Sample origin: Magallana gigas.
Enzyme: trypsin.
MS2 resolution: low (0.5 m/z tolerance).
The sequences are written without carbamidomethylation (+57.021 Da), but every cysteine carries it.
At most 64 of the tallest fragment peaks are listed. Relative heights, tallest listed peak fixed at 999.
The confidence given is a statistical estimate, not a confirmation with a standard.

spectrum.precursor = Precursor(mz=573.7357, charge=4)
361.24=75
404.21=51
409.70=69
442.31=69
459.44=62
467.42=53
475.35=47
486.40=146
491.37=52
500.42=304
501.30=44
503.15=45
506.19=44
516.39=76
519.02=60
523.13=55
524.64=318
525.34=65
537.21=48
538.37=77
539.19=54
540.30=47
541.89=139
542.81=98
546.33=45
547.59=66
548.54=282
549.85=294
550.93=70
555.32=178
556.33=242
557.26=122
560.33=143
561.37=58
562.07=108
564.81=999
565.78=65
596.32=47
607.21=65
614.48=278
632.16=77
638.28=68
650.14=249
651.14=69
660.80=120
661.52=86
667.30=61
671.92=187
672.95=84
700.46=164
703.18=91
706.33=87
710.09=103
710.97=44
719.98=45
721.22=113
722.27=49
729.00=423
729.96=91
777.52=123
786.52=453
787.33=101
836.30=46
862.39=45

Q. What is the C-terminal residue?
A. Lysine (K).

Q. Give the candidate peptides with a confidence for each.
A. EM(ox)EDEADGGDEVVNSDDHKGK [confident, 99%]

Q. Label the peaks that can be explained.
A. y14³⁺ (486.40), y9²⁺ (500.42), b4-H2O (503.15), y15³⁺ or b10-H2O²⁺ (524.64), y16³⁺ (548.54), y10²⁺ (549.85), y11²⁺ (614.48), b5 (650.14), b5 13C (651.14), y12²⁺ (671.92), y13²⁺ (700.46), b6-H2O (703.18), b6 (721.22), b6 13C (722.27), y14²⁺ (729.00), y7 or y15²⁺ (786.52), b7 (836.30)

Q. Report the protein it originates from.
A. Basigin (CGI_10013707, K1Q7U7), residues 342 to 362; number of other genes with the same peptide: 2.

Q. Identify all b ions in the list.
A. b5, b6 and b7.

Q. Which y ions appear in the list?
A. y9, y10, y11, y12, y13, y14 and y16.

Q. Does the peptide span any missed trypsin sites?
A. missed=1; after K19.